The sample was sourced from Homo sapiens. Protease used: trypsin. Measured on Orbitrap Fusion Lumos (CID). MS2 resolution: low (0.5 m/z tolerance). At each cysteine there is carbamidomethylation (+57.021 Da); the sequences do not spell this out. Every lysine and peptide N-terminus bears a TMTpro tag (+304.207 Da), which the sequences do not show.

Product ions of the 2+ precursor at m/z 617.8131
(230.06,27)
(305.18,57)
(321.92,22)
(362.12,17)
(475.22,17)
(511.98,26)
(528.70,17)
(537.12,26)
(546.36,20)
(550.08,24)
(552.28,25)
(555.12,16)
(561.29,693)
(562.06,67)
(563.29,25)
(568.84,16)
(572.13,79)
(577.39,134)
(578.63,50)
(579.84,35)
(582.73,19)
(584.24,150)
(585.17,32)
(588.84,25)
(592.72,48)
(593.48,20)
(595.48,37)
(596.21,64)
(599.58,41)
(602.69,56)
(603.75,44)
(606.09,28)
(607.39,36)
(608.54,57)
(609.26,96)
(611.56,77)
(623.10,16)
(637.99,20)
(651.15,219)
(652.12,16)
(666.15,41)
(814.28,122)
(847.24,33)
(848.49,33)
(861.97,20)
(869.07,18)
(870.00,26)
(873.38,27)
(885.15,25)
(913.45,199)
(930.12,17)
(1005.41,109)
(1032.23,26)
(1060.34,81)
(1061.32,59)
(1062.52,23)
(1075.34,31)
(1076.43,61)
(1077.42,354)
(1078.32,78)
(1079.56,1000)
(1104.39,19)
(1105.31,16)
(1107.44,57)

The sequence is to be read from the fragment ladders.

At charge 2+, a precursor m/z of 617.8131 gives a neutral mass of 1233.612 Da.

Stepping through the y ions from the C-terminus, beginning from water plus a proton (19.018):
y2 321.92: +302.90 = a gap consistent with F + R, or M(+15.99) + R
y4 584.24: +262.32 = a gap consistent with D + F, or D + M(+15.99), or M + M, or V + Y
y6 873.38: +289.14 = a gap consistent with C(+57.02) + E
What remains between the final y ion and the whole peptide (MH+)? 361.24 = G with the terminal +304.21

b ions in order from the N-terminus, measured from a proton (1.007):
b? 651.15: +650.14 = a gap consistent with C(+57.02) + W, after taking off the terminal +304.21
b? 814.28: +163.13 = Y
b? 913.45: +99.17 = V
b? 1060.34: +146.89 = F
Subtracting water and the last b ion from MH+: 156.27 = R

Combined: G[gap 289.14]YVFR. These steps give only the mass of each gap.

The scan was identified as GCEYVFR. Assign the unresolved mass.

Gap 289.14 -> C[+57.0215]E (289.073)
The peptide's calculated mass is 1233.614 Da.

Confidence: 0.90
Explained peaks:
y2: 321.92
y4: 584.24
y6: 873.38
b3: 651.15
b4: 814.28
b5: 913.45
b6: 1060.34
y2-NH3: 305.18
y4 M+1: 585.17
b3 M+1: 652.12
b6 M+1: 1061.32